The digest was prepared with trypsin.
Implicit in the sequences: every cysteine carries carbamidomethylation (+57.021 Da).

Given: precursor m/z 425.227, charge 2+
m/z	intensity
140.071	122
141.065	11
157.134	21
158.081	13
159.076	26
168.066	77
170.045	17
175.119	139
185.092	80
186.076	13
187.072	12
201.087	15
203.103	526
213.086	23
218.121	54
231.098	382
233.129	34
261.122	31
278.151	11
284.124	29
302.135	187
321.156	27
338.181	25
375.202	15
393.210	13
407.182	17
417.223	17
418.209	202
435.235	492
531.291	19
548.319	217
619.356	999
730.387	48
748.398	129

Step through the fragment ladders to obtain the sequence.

Precursor (2+) at m/z 425.227: neutral mass 848.439 Da.

y ions read from the C-terminal end; the starting point is water plus a proton (19.018):
y1 175.119: +156.101 = R
y2 338.181: +163.062 = Y
y3 435.235: +97.054 = P
y4 548.319: +113.084 = L/I
y5 619.356: +71.037 = A
y6 748.398: +129.042 = E
From the final y ion to the full peptide (MH+): 101.05 = T

The b ions, taken from the N-terminus, build up from a proton (1.007):
b2 231.098: +230.091 = perhaps E + T, or M + V (order unknown)
b3 302.135: +71.037 = A

Spectrum assigned to TEALPYR (calc. 848.439 Da). The mass differences alone cannot distinguish L from I.

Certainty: 0.99
What each peak is: [(175.12, "y1"), (338.18, "y2"), (435.24, "y3"), (548.32, "y4"), (619.36, "y5"), (748.40, "y6"), (231.10, "b2"), (302.14, "b3"), (321.16, "y2-NH3"), (417.22, "y3-H2O"), (418.21, "y3-NH3"), (531.29, "y4-NH3"), (730.39, "y6-H2O"), (213.09, "b2-H2O"), (284.12, "b3-H2O"), (203.10, "a2"), (201.09, "internal EA"), (233.13, "internal PY-CO"), (261.12, "internal PY")]